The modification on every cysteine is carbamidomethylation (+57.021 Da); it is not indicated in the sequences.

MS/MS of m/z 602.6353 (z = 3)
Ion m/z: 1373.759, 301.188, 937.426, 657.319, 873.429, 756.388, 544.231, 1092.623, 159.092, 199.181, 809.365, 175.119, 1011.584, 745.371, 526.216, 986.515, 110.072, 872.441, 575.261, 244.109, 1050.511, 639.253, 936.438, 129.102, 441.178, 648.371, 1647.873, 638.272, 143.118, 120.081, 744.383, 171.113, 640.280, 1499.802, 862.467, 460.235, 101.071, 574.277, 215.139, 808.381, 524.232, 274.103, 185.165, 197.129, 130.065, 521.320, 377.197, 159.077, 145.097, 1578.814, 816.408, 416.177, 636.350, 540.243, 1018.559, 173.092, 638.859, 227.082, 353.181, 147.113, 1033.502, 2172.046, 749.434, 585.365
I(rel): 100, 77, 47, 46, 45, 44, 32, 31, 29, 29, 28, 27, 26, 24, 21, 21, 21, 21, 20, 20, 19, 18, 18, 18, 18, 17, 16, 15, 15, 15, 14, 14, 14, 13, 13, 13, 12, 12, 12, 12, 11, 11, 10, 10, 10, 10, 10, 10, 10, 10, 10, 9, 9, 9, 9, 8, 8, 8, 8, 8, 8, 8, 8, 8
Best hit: TGDAAQIVIGAGIN[+0.9840]M[+15.9949]AMR (85%); or another sequence or form (15%)
Modified residues: deamidation on N14 and oxidation on M15; Precursor error: +1.6 ppm; Matched intensity: 37%; Bonds covered: 12 of 17; Order taken from the database: T1-G2, G10-A11, G12-I13, A16-M17
Identified fragments:
937.426 y9
657.319 b7
873.429 y9-CH4SO
756.388 b8
544.231 b6
809.365 y7
175.119 y1
745.371 y7-CH4SO
986.515 y10-CH4SO
575.261 y5-CH4SO
1050.511 y10
639.253 y5
460.235 y4-CH4SO
101.071 imm Q
524.232 y4
274.103 b3
377.197 y3
159.077 b2
816.408 y8-CH4SO
416.177 b5

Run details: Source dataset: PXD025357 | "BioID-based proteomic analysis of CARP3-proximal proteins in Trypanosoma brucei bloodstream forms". Derived from Trypanosoma brucei. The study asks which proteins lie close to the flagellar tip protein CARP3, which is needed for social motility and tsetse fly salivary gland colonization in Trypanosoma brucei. Conditions of this sample: material: cells; time: bloodstream form. Digested with trypsin. Instrument for these spectra: Q Exactive. The peak lists were processed by MaxQuant, which moves fragments of known charge to their 1+ m/z.